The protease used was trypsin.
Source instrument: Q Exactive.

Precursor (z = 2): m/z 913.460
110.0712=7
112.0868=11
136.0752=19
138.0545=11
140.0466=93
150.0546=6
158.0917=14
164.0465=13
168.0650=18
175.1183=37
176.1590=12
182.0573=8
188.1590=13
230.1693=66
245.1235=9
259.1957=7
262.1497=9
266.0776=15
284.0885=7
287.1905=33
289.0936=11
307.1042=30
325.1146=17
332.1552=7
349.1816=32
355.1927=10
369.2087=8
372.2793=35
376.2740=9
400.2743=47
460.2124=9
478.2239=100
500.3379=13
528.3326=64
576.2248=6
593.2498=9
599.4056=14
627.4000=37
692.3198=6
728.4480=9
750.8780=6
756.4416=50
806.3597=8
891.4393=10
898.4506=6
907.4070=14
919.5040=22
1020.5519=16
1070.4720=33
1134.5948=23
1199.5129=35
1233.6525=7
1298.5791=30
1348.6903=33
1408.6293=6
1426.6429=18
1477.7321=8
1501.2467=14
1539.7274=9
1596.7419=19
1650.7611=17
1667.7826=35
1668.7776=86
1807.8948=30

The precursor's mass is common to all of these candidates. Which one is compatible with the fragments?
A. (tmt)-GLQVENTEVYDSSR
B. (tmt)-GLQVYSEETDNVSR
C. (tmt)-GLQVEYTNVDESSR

Result: C, (tmt)-GLQVEYTNVDESSR. b and y ions that find a matching peak: 14 for A, 10 for B and 24 for C.

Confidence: very high
Fragment matches:
y(1) +R 175.1183
y(2) +S 262.1497
y(3) +S 349.1816
y(4) +E 478.2239
y(5) +D 593.2498
y(6) +V 692.3198
y(7) +N 806.3597
y(8) +T 907.4070
y(9) +Y 1070.4720
y(10) +E 1199.5129
y(11) +V 1298.5791
y(12) +Q 1426.6429
y(13) +L 1539.7274
b(1) +(tmt)-G 287.1905
b(2) +L 400.2743
b(3) +Q 528.3326
b(4) +V 627.4000
b(5) +E 756.4416
b(6) +Y 919.5040
b(7) +T 1020.5519
b(8) +N 1134.5948
b(9) +V 1233.6525
b(10) +D 1348.6903
b(11) +E 1477.7321
y(1)-NH3 158.0917
y(2)-NH3 245.1235
y(3)-NH3 332.1552
y(4)-H2O 460.2124
y(5)-NH3 576.2248
y(12)-H2O 1408.6293
a(1) 259.1957
a(2) 372.2793
a(3) 500.3379
a(4) 599.4056
a(5) 728.4480
imm. R-NH3 112.0868
imm. Y 136.0752
tag ion 230.1693